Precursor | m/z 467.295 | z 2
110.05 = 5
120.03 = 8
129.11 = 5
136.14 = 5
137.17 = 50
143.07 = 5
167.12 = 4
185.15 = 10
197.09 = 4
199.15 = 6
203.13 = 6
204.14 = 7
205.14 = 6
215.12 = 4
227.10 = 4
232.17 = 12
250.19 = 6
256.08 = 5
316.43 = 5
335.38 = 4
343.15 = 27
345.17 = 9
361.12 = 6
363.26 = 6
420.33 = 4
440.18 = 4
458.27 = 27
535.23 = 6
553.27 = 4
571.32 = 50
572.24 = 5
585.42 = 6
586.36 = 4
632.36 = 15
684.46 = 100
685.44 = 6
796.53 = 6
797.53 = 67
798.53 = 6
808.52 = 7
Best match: K[Label:13C(6)15N(2)]LILDSAR[Label:13C(6)15N(4)] (99%)
PTMs: a heavy SILAC label on K1 and a heavy SILAC label on R8 | Molecular formula: C28[13C]12H74N6[15N]6O12 | Matched intensity: 67% | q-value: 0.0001 | Source protein: Transketolase (TKT, P29401) | Precursor neutral mass: 932.575 Da | Order taken from the database: none
Fragment assignments: y1-H2O = 167.12, y1 = 185.15, b2-H2O = 232.17, b2 = 250.19, y2 = 256.08, a3 = 335.38, y3 = 343.15, b3-H2O = 345.17, b3 = 363.26, y4-H2O = 440.18, y4 = 458.27, y5-H2O = 553.27, y5 = 571.32, y5 M+1 = 572.24, y6 = 684.46, y6 M+1 = 685.44, y7 = 797.53, y7 M+1 = 798.53

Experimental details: Sample species: Homo sapiens. Conditions of this sample: strain: HEK293 Flp-In T-REx; material: whole cell lysate; medium: SILAC DMEM high glucose with 10% dialyzed FBS; time: 72 h after siRNA transfection; silac mix: TRABD siRNA versus non-targeting siRNA. Digestion was done with trypsin. Setup: Orbitrap Ascend, HCD. Low-resolution MS/MS; allow 0.5 m/z on fragment masses.